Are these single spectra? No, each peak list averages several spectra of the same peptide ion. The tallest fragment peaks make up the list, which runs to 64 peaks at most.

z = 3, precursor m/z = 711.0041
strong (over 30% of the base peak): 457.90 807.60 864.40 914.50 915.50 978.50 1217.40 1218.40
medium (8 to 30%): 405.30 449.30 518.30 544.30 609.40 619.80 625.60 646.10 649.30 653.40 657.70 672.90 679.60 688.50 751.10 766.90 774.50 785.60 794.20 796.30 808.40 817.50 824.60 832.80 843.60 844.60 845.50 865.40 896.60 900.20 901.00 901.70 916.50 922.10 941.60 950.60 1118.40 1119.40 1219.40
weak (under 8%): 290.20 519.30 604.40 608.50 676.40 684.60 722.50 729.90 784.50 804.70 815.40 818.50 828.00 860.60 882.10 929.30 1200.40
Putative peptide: WFPLTENDDVPEGLLDDR - almost certain
PTMs: none
Formula: C95H139N23O33
Share of listed intensity explained: 59%
Cleavages seen: 10 of 17
Protein match: Ribosomal protein S12 methylthiotransferase accessory factor YcaO (ycaO, P75838)
Residues: 108-125
Assigned peaks: y8(2+) at 457.90 | b10 at 1217.40 | y8 at 914.50 | b10 M+1 at 1218.40 | b15(2+) at 864.40 | b14(2+) at 807.60 | y8 M+1 at 915.50 | b9 at 1118.40 | b9 M+1 at 1119.40 | b10(2+) at 609.40 | y4 at 518.30 | y6 at 688.50 | b13(2+) at 751.10 | y12(2+) at 679.60 | y3 at 405.30 | b6 at 774.50 | y7 at 817.50 | b4 at 544.30 | b11(2+) at 657.70 | y2 at 290.20 | b12(2+) at 722.50

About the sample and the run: The sample was sourced from Escherichia coli. Acquired with CID fragmentation. The fragment scans are low resolution (about ±0.5 m/z).